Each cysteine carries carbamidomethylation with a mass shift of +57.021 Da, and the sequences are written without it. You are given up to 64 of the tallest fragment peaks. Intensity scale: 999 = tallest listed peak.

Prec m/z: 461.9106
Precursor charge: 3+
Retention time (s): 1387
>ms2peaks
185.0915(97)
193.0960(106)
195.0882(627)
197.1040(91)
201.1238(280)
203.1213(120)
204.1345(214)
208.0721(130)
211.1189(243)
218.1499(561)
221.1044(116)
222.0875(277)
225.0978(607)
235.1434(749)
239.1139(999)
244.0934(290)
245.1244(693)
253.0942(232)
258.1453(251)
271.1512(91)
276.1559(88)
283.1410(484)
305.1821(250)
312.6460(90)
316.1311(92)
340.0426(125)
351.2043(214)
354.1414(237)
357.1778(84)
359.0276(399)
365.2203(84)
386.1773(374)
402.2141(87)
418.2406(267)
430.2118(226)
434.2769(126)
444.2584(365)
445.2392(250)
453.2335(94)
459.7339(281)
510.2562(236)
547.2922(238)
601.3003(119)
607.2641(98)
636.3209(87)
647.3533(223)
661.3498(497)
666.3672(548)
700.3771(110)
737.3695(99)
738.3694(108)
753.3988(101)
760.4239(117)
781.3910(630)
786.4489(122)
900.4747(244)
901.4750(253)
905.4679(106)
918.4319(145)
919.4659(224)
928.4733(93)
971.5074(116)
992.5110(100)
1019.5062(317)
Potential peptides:
#1 THDNRIPANFAK	very high, 99%
PTMs: none
Chemical formula: C60H94N20O18
Theoretical neutral mass: 1382.7055 Da
Explained intensity: 31%
Cleavages seen: 7 of 11
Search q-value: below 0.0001
Source protein: CCR4-NOT transcription complex subunit 1 (LMXM_21_0800, E9AV48)
Position in protein: 2083-2094
Species: Leishmania mexicana
Order taken from the database: T1-H2, N4-R5, P7-A8, A11-K12
Peak assignments: {"y2-NH3": 201.1238, "a2": 211.1189, "y2": 218.1499, "b2-H2O": 221.1044, "b2": 239.1139, "PAN internal": 283.1410, "b5(2+)": 312.6460, "b3": 354.1414, "y3": 365.2203, "DNR internal": 386.1773, "PANF internal": 430.2118, "b8(2+)": 453.2335, "b9(2+)": 510.2562, "b5-NH3": 607.2641, "y6": 647.3533, "b6": 737.3695, "b8": 905.4679, "b9": 1019.5062}

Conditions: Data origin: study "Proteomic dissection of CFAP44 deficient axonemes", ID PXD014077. The sample was prepared from Leishmania mexicana MHOM/GT/2001/U1103. Sample conditions: strain: MHOM/GT/2001/U1103 Cas9 T7; material: flagellar skeletons (axonemes) of promastigotes; genotype: parental (Cas9 T7); extract: detergent- and salt-insoluble flagellar skeleton fraction. The protease used was trypsin. Which instrument and fragmentation? Q Exactive and HCD.